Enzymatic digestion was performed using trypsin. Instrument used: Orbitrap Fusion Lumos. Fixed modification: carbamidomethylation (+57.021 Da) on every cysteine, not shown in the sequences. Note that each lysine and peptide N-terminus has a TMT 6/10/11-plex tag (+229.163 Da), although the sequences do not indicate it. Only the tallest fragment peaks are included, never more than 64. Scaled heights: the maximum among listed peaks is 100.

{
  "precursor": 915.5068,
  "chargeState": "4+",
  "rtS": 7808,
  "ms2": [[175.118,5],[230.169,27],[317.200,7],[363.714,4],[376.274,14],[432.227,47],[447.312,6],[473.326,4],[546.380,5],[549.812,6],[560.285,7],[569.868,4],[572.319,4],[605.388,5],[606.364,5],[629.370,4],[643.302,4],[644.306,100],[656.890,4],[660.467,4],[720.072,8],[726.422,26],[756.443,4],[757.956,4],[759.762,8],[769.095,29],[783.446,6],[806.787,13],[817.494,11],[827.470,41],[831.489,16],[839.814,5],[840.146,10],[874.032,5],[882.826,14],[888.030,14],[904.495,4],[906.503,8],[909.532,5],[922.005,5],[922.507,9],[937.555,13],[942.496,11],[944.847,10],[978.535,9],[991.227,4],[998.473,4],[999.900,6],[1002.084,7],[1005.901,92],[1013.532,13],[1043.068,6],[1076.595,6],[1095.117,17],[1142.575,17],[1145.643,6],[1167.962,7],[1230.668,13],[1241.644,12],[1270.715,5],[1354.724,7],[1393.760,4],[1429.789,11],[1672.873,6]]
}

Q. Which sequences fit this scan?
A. SDPDPKTPAGKAFTGFIVEADTPGVQIGR
Confidence in the match: almost certain
Other contenders: -

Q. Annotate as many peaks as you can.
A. 175.12 y1; 230.17 cleaved tag; 317.20 b1; 363.71 y7 2+; 432.23 b2; 549.81 b6 2+; 629.37 y6; 644.31 b4; 720.07 b15 3+; 726.42 y7; 769.10 b16 3+; 806.79 b17 3+; 827.47 y8; 839.81 b18 3+; 840.15 b18 3+ iso1; 882.83 b19 3+; 906.50 b20 3+; 942.50 y9; 944.85 b21 3+; 978.54 b22 3+; 1005.90 y25 3+; 1013.53 y10; 1076.60 y27 3+; 1142.58 y11; 1230.67 y22 2+; 1241.64 y12; 1354.72 y13

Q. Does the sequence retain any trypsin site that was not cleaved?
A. Missed cleavages: 2; C-terminal to K6 and K11.

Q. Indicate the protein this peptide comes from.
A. Medium-chain specific acyl-CoA dehydrogenase, mitochondrial (ALDH1A3, A0ABI7Y1A1), residues 267 to 295.